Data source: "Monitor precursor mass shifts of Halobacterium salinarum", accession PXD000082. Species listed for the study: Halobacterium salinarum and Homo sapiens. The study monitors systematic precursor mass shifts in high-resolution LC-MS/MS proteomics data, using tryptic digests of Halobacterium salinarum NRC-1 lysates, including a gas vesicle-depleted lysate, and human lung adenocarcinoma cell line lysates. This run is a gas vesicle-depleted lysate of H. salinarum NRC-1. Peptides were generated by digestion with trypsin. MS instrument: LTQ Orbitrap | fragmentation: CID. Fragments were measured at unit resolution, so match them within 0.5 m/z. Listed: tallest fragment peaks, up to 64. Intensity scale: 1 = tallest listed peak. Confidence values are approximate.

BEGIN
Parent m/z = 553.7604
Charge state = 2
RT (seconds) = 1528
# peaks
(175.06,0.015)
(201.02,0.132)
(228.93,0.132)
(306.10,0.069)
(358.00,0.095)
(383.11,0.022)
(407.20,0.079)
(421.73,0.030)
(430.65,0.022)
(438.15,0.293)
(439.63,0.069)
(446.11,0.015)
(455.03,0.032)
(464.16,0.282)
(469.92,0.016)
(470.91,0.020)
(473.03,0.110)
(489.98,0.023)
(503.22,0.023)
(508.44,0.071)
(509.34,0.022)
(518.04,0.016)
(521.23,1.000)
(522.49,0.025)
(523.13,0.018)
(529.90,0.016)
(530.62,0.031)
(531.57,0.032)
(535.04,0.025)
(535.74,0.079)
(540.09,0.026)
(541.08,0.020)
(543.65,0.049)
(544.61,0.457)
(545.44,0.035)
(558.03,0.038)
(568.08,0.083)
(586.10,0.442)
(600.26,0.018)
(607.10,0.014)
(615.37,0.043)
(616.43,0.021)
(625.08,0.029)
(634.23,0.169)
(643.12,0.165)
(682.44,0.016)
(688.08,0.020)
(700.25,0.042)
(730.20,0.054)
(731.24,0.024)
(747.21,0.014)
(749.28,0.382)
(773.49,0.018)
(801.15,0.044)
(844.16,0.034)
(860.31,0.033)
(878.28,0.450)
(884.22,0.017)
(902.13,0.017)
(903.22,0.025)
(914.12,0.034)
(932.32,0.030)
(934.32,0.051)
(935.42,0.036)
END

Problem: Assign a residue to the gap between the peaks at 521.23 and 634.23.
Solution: Difference 113.00, in line with leucine or isoleucine (L/I) (residue mass 113.08).

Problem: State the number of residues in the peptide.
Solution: It has 10 residues.

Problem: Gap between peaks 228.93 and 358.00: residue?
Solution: Observed 129.07, residue mass 129.04, matched to glutamate (E).

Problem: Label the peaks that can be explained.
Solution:
- y1 +R, 175.06
- y2 +M, 306.10
- y3 +T, 407.20
- y4 +G, 464.16
- y5 +G, 521.23
- y6 +L, 634.23
- y7 +D, 749.28
- y8 +E, 878.28
- y8²⁺, 439.63
- b2 +DL, 228.93
- b3 +E, 358.00
- b4 +D, 473.03
- b5 +L, 586.10
- b6 +G, 643.12
- b7 +G, 700.25
- b8 +T, 801.15
- b9 +M, 932.32
- y5-H2O, 503.22
- y8-H2O, 860.31
- b4-H2O, 455.03
- b5-H2O, 568.08
- b6-H2O, 625.08
- a2, 201.02
- precursor-H2O²⁺, 544.61

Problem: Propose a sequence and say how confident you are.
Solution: DLEDLGGTMR (0.99)

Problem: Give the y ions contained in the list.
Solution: y1, y2, y3, y4, y5, y6, y7 and y8.

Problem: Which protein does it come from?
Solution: CTP synthase (pyrG, Q9HP32, Halobacterium salinarum), residues 431 to 440.

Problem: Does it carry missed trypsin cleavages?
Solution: There are none.

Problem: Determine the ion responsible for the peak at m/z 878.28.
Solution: m/z 878.28 is identified as y8, representing the last 8 residues (EDLGGTMR), charge 1+.